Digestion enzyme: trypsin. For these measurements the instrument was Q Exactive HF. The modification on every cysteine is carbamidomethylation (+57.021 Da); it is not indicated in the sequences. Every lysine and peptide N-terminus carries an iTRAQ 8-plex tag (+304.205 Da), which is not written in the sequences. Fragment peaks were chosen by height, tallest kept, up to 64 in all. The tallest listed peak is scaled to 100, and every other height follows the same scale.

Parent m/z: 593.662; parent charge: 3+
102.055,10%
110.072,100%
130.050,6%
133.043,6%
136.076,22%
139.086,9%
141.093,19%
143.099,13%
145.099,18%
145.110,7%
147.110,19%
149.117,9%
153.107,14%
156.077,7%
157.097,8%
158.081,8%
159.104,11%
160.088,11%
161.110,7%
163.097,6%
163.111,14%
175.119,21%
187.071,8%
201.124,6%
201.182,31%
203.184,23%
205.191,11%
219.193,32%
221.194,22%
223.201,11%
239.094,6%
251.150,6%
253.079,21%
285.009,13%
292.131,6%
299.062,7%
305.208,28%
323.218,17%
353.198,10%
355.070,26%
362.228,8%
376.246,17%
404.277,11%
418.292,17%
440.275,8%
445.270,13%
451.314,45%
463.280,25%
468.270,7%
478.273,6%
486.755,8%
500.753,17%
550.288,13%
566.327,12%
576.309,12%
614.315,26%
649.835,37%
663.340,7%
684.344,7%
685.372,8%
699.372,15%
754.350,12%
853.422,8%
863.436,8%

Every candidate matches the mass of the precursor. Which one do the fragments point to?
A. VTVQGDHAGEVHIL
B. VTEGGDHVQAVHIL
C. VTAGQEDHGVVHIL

VTEGGDHVQAVHIL, option B. Ion matches (b and y): 3 for A, 7 for B and 3 for C.

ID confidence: 0.95
Assigned peaks: 110.072: H immonium, 649.835: b10++, 614.315: b9++, 500.753: b7++, 699.372: b11++, 550.288: b8++, 404.277: b1, 102.055: E immonium, 863.436: b6